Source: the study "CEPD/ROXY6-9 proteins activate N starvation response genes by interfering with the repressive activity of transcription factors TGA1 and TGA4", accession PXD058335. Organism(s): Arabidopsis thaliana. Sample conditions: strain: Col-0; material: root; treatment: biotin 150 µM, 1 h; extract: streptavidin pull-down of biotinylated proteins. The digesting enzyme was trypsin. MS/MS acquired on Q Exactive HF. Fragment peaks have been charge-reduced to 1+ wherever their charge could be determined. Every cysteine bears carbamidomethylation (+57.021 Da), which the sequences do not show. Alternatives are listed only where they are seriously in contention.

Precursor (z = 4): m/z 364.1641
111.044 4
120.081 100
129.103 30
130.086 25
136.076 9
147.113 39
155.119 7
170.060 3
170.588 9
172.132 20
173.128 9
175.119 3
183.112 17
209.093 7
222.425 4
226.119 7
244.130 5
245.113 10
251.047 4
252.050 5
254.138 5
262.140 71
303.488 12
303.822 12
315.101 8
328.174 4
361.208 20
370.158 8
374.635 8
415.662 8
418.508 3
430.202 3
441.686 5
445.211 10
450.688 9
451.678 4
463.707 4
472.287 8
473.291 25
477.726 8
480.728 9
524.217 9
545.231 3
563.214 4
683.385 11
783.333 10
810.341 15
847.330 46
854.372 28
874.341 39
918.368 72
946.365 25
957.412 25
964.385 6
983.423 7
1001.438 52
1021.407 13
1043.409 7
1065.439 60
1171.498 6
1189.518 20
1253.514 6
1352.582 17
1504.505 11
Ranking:
#1 TVM[+15.9949]ENFVAFVDK, carrying a calcium ion in place of two protons (+37.947 Da) at an undetermined site (strong, 90%)
Fragment matches:
y1 147.11
y2 262.14
y3 361.21
y10 1253.51
y11 1352.58
b8 946.37
y1-H2O 129.10
y1-NH3 130.09
y2-H2O 244.13
y2-NH3 245.11
y9-NH3++ 545.23
y10-CH4SO 1189.52
b2-H2O 183.11
a2 173.13
a8 918.37
Imm-F 120.08